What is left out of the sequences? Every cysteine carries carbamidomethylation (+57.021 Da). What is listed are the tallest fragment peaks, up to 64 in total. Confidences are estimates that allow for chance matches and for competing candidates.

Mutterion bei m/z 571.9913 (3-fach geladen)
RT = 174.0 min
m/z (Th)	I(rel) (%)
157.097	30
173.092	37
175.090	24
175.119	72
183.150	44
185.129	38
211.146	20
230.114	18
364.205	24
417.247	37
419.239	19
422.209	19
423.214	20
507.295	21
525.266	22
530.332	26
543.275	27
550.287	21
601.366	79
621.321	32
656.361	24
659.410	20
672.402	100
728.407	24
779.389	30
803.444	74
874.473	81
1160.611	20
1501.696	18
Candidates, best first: {"TAGIEAIALAMAALLER": 0.99}
Mods: none
Monoisotopic mass: 1712.9495 Da
Mass error: +1.5 ppm
Cleavages seen: 11 of 16
Residues the ladder does not order: T1-A2, I4-A6, A8-L9, L15-E16
Fragment matches:
m/z 173.092: b(2)
m/z 175.119: y(1)
m/z 185.129: int. AI
m/z 230.114: b(3)
m/z 417.247: y(3)
m/z 525.266: b(6)-H2O
m/z 530.332: y(4)
m/z 543.275: b(6)
m/z 601.366: y(5)
m/z 656.361: b(7)
m/z 672.402: y(6)
m/z 803.444: y(7)
m/z 874.473: y(8)

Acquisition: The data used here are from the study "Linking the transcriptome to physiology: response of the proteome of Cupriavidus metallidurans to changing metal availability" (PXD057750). Organism: Cupriavidus metallidurans CH34. Conditions of this sample: medium: Tris-buffered mineral salt medium with sodium gluconate. The sample was digested using trypsin. Mass spectrometer: Orbitrap Exploris 480. Fragmentation method: HCD.